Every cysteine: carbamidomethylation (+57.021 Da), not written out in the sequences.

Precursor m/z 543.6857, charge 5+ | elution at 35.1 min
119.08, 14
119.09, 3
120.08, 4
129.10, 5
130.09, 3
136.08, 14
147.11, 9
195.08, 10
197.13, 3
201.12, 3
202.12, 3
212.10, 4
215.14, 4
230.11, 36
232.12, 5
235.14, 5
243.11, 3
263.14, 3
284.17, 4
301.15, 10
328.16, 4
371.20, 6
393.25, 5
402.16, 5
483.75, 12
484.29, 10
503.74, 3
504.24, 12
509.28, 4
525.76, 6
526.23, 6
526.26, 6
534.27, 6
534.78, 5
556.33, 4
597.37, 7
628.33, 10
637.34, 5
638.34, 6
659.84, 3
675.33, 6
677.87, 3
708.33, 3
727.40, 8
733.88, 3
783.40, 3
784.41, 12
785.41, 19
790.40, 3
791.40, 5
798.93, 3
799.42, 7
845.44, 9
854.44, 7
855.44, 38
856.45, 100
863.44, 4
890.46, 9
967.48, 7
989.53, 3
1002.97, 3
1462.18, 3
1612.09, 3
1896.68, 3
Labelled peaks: 129.10 = a2 | 130.09 = y1-17 | 136.08 = imm Y | 147.11 = y1 | 284.17 = y2 | 301.15 = internal GDK | 371.20 = y3 | 484.29 = y4 | 597.37 = y5 | 628.33 = b6 | 677.87 = y12^2 | 727.40 = b7 | 790.40 = y14-17^2 | 798.93 = y14^2 | 854.44 = y15-18^2 | 863.44 = y15^2 | 890.46 = b8 | 989.53 = b9 | 1002.97 = b18^2
Candidates:
#1 VGDKVEVYVENQEDKSGQLILSHK	99%
Calculated mass: 2713.3923 Da
Mass error: -0.1 ppm
Share of listed intensity explained: 23%
Backbone bonds with an ion: 12 of 23
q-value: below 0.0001

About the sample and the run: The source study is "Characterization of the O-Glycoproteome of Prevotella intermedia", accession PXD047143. The sample was taken from Prevotella intermedia ATCC 25611 = DSM 20706. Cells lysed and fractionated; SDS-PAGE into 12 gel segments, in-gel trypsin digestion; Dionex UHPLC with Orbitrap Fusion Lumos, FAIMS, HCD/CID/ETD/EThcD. Sample details: strain: ATCC 25611. Digested with trypsin. Spectra from Orbitrap Fusion Lumos.